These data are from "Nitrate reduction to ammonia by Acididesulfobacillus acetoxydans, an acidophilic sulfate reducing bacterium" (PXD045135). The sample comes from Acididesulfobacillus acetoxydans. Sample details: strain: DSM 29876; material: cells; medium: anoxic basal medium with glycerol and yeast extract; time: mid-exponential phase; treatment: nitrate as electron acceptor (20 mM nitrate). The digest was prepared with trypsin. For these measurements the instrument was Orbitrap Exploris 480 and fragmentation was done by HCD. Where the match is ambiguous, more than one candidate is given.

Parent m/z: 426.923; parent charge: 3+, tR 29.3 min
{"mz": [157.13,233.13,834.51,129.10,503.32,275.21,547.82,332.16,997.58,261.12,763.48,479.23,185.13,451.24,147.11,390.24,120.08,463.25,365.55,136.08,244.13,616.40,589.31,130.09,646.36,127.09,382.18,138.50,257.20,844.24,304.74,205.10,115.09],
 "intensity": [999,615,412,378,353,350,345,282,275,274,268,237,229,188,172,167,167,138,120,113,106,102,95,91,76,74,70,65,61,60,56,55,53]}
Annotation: 147.11 is y1+ +K, 275.21 is y2+ +K, 390.24 is y3+ +D, 503.32 is y4+ +L, 616.40 is y5+ +I, 763.48 is y6+ +F, 834.51 is y7+ +A, 997.58 is y8+ +Y, 547.82 is y9++ +P, 365.55 is y9+++, 185.13 is b2+ +AL, 129.10 is y1-H2O+, 130.09 is y1-NH3+, 257.20 is y2-H2O+, 157.13 is a2+, 233.13 is internal-PY-CO, 244.13 is internal-DK, 261.12 is internal-PY, 332.16 is internal-PYA, 382.18 is internal-YAF, 479.23 is internal-PYAF, 120.08 is F immonium, 136.08 is Y immonium
Best candidate: ALPYAFILDKK [99%]
PTMs: none | Formula: C63H99N13O15 | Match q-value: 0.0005 | Taxon: Acididesulfobacillus acetoxydans | Observed mass: 1277.747 Da | Termini: one end was not made by the enzyme